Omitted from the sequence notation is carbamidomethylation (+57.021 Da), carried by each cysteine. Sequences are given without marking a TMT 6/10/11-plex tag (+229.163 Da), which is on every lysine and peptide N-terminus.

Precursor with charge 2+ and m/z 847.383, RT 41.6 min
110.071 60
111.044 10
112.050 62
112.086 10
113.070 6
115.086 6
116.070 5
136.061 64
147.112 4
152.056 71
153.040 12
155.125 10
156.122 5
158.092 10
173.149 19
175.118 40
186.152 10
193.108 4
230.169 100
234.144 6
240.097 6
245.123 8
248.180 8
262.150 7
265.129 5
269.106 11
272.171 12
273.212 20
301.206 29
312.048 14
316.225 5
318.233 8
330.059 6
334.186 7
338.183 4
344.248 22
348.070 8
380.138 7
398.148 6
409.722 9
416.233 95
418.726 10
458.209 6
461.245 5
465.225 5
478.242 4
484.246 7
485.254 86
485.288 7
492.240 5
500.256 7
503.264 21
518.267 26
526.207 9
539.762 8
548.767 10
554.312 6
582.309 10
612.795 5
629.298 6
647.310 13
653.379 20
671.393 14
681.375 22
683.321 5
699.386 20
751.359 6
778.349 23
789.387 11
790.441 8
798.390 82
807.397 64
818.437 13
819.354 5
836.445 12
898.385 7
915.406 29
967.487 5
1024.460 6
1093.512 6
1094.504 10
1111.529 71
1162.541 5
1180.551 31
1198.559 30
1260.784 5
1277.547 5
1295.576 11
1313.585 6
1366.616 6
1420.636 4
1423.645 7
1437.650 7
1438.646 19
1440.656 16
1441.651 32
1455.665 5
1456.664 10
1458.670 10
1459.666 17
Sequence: ADS[+79.9663]PVHMEQQSR
Probability correct: 99%
Modified residues: phosphorylation on S3; Calculated mass: 1692.7494 Da; Backbone bonds with an ion: 9 of 11; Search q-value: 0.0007; From protein: Mediator of RNA polymerase II transcription subunit 26 (MED26, O95402); Position in protein: 445-456; Residues the ladder does not order: P4-V5
Fragment annotation: 175.118 -> y1 | 262.150 -> y2 | 518.267 -> y4 | 647.310 -> y5 | 778.349 -> y6 | 915.406 -> y7 | 458.209 -> y7++ | 1111.529 -> y9 | 301.206 -> b1 | 416.233 -> b2 | 158.092 -> y1-NH3 | 245.123 -> y2-NH3 | 500.256 -> y4-H2O | 629.298 -> y5-H2O | 1093.512 -> y9-H2O | 1094.504 -> y9-NH3 | 1180.551 -> y10-H3PO4 | 1295.576 -> y11-H3PO4 | 485.254 -> b3-H3PO4 | 582.309 -> b4-H3PO4 | 681.375 -> b5-H3PO4 | 818.437 -> b6-H3PO4 | 409.722 -> b6-H3PO4++ | 539.762 -> b8-H3PO4++ | 273.212 -> a1 | 798.390 -> parent-H3PO4++ | 269.106 -> internal HM | 334.186 -> internal PVH | 380.138 -> internal HME-H2O | 398.148 -> internal HME | 465.225 -> internal PVHM | 526.207 -> internal HMEQ | 110.071 -> imm H | 112.086 -> imm R-NH3 | 230.169 -> intact tag

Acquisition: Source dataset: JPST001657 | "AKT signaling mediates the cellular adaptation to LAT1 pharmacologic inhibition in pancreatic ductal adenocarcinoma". Sample organism: Homo sapiens. Protease: trypsin. The spectra were recorded on Q Exactive.